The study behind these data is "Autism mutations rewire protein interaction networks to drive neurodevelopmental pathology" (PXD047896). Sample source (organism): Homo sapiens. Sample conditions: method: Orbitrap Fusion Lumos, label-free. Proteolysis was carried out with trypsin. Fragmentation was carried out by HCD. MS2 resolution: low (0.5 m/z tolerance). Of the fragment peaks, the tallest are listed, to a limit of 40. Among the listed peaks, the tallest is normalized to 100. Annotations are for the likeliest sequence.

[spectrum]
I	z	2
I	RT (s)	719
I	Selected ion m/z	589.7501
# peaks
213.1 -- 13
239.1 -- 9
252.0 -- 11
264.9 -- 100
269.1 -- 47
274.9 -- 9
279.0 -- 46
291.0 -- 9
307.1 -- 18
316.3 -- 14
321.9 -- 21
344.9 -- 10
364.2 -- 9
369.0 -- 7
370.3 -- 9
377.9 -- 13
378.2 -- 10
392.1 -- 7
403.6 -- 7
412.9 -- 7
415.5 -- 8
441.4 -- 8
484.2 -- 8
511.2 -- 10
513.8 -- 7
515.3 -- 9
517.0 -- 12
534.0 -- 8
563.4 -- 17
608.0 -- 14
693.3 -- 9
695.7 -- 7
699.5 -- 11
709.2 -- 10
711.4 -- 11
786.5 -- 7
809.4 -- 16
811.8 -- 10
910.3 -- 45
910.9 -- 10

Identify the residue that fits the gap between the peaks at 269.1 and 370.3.
The difference is 101.2, which corresponds to threonine (T), residue mass 101.0.

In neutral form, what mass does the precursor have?
1177.486 Da, obtained as 2 × (m/z − 1.00728).

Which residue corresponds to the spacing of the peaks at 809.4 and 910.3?
Observed difference: 100.9. Matching residue: threonine (T). Residue mass: 101.0.

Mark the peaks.
307.1 y2 +C(+57.02)K
378.2 y3 +A
809.4 y8
910.3 y9 +T
269.1 b2 +MH
370.3 b3 +T
484.2 b5 +GG

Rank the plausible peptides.
- MHTGGETSAC(+57.02)K, 99%

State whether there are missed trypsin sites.
Zero.